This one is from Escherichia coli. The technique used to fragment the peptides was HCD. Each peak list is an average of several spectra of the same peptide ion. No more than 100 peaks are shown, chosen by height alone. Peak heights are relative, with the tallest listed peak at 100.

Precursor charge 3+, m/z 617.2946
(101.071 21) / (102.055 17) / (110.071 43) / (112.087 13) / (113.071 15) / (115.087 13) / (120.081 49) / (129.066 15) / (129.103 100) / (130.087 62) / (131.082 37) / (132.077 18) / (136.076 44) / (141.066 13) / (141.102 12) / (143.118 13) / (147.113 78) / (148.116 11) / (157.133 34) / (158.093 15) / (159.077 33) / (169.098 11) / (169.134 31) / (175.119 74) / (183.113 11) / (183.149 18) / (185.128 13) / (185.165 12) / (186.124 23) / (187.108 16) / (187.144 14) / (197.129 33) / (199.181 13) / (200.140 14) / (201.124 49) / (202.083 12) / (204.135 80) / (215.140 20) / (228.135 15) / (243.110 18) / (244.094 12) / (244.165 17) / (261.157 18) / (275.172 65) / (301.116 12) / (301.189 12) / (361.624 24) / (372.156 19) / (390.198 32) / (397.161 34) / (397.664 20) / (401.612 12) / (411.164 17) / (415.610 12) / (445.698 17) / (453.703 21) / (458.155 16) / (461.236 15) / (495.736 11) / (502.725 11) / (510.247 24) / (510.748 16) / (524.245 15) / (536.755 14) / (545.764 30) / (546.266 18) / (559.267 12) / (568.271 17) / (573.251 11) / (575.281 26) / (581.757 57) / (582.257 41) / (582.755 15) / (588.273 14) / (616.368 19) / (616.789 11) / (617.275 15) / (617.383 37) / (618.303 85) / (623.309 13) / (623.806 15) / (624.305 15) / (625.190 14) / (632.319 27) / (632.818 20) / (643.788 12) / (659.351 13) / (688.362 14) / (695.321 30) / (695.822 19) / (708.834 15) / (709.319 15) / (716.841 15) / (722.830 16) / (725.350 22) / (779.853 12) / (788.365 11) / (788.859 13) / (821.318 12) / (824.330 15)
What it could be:
- ASNQGEPVILDINADAGK, carrying a potassium ion in place of a proton (+37.956 Da) at an undetermined site, 99%
Protein: Septum site-determining protein MinD (minD, P0AEZ3); Species: Escherichia coli
Peak labels:
101.071,imm(Q)
129.103,y1-H2O
130.087,y1-NH3
131.082,a2
141.066,b2-H2O
147.113,y1
148.116,y1 isotope
159.077,b2
186.124,y2-H2O
187.108,y2-NH3
204.135,y2
244.094,int(DAG)
275.172,y3
301.116,int(NAD)
372.156,int(NADA)
390.198,y4
461.236,y5
575.281,y6
625.190,b6
688.362,y7
716.841,y14-NH3^2
725.350,y14^2
821.318,b8